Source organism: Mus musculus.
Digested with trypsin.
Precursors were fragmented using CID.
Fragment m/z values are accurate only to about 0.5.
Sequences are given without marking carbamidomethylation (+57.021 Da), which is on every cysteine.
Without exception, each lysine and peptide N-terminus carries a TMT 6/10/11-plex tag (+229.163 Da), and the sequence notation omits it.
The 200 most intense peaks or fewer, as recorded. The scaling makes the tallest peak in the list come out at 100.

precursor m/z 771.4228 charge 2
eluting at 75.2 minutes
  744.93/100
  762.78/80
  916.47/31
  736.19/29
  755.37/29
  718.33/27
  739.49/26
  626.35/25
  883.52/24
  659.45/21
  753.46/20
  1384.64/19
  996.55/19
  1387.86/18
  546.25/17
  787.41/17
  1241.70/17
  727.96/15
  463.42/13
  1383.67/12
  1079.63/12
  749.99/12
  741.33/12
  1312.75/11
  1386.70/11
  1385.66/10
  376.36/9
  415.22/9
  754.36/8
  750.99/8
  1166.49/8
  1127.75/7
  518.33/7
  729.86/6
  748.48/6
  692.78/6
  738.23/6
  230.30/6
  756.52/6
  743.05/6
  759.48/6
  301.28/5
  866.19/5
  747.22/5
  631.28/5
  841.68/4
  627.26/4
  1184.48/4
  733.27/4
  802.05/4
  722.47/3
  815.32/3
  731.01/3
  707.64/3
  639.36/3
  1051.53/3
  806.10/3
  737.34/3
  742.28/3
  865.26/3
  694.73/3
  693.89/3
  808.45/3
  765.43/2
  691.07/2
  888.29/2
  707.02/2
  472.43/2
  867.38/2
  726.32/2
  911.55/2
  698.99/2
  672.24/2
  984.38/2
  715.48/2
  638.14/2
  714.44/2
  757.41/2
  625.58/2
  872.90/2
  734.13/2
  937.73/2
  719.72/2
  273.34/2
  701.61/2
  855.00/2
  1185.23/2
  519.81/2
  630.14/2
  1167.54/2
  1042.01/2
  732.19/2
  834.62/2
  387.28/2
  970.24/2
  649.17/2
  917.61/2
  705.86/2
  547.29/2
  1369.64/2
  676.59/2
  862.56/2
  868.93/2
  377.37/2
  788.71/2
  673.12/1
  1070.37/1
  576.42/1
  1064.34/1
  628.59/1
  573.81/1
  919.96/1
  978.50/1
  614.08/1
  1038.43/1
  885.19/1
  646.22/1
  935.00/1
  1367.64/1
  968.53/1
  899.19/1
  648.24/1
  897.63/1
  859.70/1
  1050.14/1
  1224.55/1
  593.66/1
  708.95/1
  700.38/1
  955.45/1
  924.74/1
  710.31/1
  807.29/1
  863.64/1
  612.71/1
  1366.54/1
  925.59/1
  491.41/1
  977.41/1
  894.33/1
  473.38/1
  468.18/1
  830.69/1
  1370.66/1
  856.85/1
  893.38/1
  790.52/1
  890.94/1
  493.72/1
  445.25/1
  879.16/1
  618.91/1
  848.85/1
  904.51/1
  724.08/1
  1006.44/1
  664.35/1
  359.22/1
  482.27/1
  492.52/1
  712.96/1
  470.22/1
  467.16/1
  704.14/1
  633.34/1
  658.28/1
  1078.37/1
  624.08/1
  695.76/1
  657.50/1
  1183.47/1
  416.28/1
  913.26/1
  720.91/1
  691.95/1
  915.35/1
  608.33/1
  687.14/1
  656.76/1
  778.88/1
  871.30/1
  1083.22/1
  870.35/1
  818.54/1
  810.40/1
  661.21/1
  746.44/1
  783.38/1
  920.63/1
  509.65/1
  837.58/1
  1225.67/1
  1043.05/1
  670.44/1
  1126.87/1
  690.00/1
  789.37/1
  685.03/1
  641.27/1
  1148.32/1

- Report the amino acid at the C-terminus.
  Residue: lysine (K).

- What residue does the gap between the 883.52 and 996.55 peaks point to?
  Gap: 113.03 | Match: leucine or isoleucine (L/I) | Residue mass: 113.08

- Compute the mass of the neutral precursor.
  That works out to 1540.831 Da: (m/z − 1.00728) × 2.

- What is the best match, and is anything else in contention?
  #1 ANMLQEYSK (confident)

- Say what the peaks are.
  301.28 is b1, 376.36 is y1, 377.37 is y1 isotope, 415.22 is b2, 416.28 is b2 isotope, 463.42 is y2, 518.33 is a3, 546.25 is b3, 547.29 is b3 isotope, 626.35 is y3, 627.26 is y3 isotope, 659.45 is b4, 755.37 is y4, 756.52 is y4 isotope, 759.48 is a5, 762.78 is precursor-H2O++, 787.41 is b5, 883.52 is y5, 916.47 is b6, 917.61 is b6 isotope, 996.55 is y6, 1051.53 is a7, 1079.63 is b7, 1166.49 is b8, 1167.54 is b8 isotope, 1241.70 is y8

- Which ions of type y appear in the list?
  y1, y2, y3, y4, y5, y6 and y8.

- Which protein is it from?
  Zinc finger protein 148 (Znf148, Q61624), residues 599 to 607 (shared; other genes: 1).

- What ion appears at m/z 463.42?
  That's y2 at m/z 463.42, in other words the last 2 residues (SK), charge 1+.